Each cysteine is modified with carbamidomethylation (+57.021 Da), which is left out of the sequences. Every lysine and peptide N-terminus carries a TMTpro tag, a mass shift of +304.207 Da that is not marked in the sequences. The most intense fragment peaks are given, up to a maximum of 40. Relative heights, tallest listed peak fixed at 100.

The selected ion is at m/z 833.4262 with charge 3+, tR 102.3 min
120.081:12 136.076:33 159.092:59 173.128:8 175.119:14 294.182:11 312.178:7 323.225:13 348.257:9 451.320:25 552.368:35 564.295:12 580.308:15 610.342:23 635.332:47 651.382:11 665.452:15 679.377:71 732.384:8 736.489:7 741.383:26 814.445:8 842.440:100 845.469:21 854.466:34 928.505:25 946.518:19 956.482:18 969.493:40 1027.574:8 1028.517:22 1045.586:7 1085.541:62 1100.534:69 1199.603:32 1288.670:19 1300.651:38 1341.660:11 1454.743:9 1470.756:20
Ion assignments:
175.119,y1 +R
312.178,y2 +H
610.342,y5 +GQL
741.383,y6 +M
854.466,y7 +L
969.493,y8 +D
1100.534,y9 +M
1199.603,y10 +V
1300.651,y11 +T
1470.756,y13 +GL
580.308,b3 +MSG
679.377,b4 +V
842.440,b5 +Y
1028.517,b6 +W
1085.541,b7 +G
651.382,a4
814.445,a5
136.076,immonium Y
159.092,immonium W
Possible identities:
* MSGVYWGLTVMDLMGQLHR (99%)
Modifications: only the fixed ones
Calculated mass: 2497.2605 Da
Mass error: -1.5 ppm
Matched intensity: 67%
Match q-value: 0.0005
Residues whose order the peaks leave open: M1-G3, G15-L17

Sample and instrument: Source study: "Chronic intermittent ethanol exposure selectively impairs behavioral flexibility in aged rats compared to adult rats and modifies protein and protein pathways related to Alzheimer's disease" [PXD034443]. The sample comes from Rattus norvegicus. Recorded for this sample: material: hippocampus; time: aged (70 weeks old at start); tmt mix: ethanol gavage and water gavage rats; fraction: 2. Enzyme used for proteolysis: trypsin. Spectrometer: Q Exactive HF.